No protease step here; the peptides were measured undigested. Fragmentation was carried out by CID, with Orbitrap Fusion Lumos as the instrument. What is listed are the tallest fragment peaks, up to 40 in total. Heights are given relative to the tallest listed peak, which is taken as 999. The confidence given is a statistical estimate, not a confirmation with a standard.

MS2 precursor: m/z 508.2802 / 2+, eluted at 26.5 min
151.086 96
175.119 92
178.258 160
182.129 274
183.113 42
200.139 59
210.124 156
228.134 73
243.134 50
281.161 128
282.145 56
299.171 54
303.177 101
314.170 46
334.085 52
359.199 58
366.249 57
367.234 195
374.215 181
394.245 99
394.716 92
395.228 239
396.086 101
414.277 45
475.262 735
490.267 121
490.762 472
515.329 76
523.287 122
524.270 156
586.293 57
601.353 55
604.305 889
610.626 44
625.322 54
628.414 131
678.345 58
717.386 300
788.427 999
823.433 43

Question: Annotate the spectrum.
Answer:
mz,ion
175.119,y1 +R
303.177,y2 +Q
374.215,y3 +A
475.262,y4 +T
604.305,y5 +E
717.386,y6 +L
359.199,y6 2+
788.427,y7 +A
394.716,y7 2+
228.134,b2 +QV
299.171,b3 +A
586.293,y5-H2O
210.124,b2-H2O
281.161,b3-H2O
282.145,b3-NH3
394.245,b4-H2O
395.228,b4-NH3
523.287,b5-H2O
524.270,b5-NH3
625.322,b6-NH3
823.433,b8-H2O
200.139,a2
243.134,internal LE
314.170,internal ALE

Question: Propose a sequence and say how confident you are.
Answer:
- QVALETAQR, probability 99%

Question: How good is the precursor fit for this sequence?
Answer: Calculation gives m/z 508.2802, hence an error of 0.0 ppm.

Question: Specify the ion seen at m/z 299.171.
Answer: You are looking at b3 at m/z 299.171, which corresponds to the first 3 residues (QVA), charge 1+.

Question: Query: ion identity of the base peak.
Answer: Identity of m/z 788.427: y7 - the last 7 residues (ALETAQR), charge 1+.

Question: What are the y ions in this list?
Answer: y1, y2, y3, y4, y5, y6 and y7.